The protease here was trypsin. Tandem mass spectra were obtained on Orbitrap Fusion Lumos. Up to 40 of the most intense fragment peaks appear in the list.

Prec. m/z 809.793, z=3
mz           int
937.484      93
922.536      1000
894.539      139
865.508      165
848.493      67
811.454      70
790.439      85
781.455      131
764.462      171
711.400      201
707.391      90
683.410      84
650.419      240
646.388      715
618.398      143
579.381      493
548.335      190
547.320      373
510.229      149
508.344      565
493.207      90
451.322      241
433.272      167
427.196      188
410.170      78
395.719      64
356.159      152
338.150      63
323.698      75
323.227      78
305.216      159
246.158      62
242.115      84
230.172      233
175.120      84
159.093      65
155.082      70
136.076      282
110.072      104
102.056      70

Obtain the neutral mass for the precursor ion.
Subtract 1.00728 from the m/z and multiply the result by 3: 2426.357 Da.

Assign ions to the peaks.
451.322 is y(1), 508.344 is y(2), 579.381 is y(3), 650.419 is y(4), 764.462 is y(5), 865.508 is y(6), 433.272 is b(1), 547.320 is b(2), 646.388 is b(3), 922.536 is b(5), 618.398 is a(3), 894.539 is a(5), 155.082 is internal PG, 242.115 is internal PGS, 356.159 is internal PGSN, 427.196 is internal PGSNA, 136.076 is imm Y, 305.216 is tag ion

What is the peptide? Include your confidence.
{"[TMTpro]-QNVYIPGSNATLTNAAGK[TMTpro]": "99%"}